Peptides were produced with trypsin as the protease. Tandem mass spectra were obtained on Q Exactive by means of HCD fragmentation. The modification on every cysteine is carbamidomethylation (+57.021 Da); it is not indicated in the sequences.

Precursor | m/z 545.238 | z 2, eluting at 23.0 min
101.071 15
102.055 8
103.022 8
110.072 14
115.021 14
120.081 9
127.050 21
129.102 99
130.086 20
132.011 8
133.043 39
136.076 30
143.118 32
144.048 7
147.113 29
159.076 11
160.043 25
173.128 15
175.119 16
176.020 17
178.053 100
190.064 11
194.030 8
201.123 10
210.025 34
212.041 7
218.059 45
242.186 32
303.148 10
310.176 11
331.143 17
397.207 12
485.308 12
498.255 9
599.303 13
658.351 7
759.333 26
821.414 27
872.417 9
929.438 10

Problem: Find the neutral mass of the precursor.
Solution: M = (m/z − 1.00728) × 2 = 1088.461 Da.

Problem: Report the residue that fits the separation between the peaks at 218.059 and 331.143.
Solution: gap=113.084; residue=leucine or isoleucine (L/I); residue mass=113.084

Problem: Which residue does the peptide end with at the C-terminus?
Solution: Lysine, K.

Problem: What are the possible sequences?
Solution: CGICTTSYK
Est. probability: 0.99
Alternatives: none

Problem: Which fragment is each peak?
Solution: y1 (147.113) | y2 (310.176) | y3 (397.207) | y4 (498.255) | y5 (599.303) | y6 (759.333) | y7 (872.417) | y8 (929.438) | b2 (218.059) | b3 (331.143) | y1-H2O (129.102) | y1-NH3 (130.086) | a1 (133.043) | a2 (190.064) | a3 (303.148) | Imm-Y (136.076)

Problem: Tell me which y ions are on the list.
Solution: y1, y2, y3, y4, y5, y6, y7 and y8.